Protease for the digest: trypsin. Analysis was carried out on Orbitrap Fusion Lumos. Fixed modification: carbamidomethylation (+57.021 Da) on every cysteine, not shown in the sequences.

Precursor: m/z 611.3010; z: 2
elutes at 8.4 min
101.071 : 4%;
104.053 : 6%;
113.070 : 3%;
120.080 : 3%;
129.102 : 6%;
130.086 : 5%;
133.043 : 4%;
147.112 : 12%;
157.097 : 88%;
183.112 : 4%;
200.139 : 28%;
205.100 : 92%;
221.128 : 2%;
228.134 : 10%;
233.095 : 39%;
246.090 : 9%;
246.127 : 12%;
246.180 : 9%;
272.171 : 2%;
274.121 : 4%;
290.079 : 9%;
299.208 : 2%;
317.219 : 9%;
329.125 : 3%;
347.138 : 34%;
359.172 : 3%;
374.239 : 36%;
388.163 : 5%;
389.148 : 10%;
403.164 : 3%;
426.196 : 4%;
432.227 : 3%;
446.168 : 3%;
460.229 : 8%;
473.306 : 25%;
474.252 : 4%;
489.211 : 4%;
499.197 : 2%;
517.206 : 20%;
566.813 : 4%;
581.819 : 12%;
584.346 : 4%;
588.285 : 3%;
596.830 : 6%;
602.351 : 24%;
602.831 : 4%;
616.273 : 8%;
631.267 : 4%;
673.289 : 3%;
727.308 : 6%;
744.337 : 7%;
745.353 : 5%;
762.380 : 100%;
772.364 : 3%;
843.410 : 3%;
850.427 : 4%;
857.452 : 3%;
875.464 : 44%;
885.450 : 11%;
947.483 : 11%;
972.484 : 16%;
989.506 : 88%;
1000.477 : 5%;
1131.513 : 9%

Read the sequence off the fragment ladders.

At charge 2+, a precursor m/z of 611.3010 gives a neutral mass of 1220.587 Da.

y series (read from the C-terminus; start 19.018, water plus a proton):
y1 147.112: +128.094 = K
y2 246.180: +99.068 = V
y3 317.219: +71.039 = A
y4 374.239: +57.020 = G
y5 473.306: +99.067 = V
y6 602.351: +129.045 = E
y7 762.380: +160.029 = C(+57.02)
y8 875.464: +113.084 = L/I
y9 989.506: +114.042 = N
From the last y ion up to MH+: 232.09 = a gap that fits M + T (order open)

Take a proton (1.007) as the start and read the b series from the N-terminus:
b2 233.095: +232.088 = a gap that fits M + T (order open)
b3 347.138: +114.043 = N

These steps get as far as <gap 232.088>NLCEVGAVK, leaving the gaps open. Read L as L or I.

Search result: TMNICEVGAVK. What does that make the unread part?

TM accounts for the 232.088 gap (calc. 232.088).
Calculated mass 1220.589 Da; observed 1220.587 Da.

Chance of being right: 99%
What each peak is:
147.112: y(1)
246.180: y(2)
317.219: y(3)
374.239: y(4)
473.306: y(5)
602.351: y(6)
762.380: y(7)
875.464: y(8)
989.506: y(9)
233.095: b(2)
347.138: b(3)
129.102: y(1)-18
130.086: y(1)-17
299.208: y(3)-18
745.353: y(7)-17
857.452: y(8)-18
972.484: y(9)-17
329.125: b(3)-18
205.100: a(2)
157.097: int. VG
200.139: int. NI-28
228.134: int. NI
246.090: int. MN
246.127: int. IC-28
274.121: int. IC
290.079: int. CE
359.172: int. MNI
388.163: int. NIC
389.148: int. CEV
403.164: int. ICE
446.168: int. CEVG
517.206: int. NICE
104.053: imm(M)
133.043: imm(C(cam))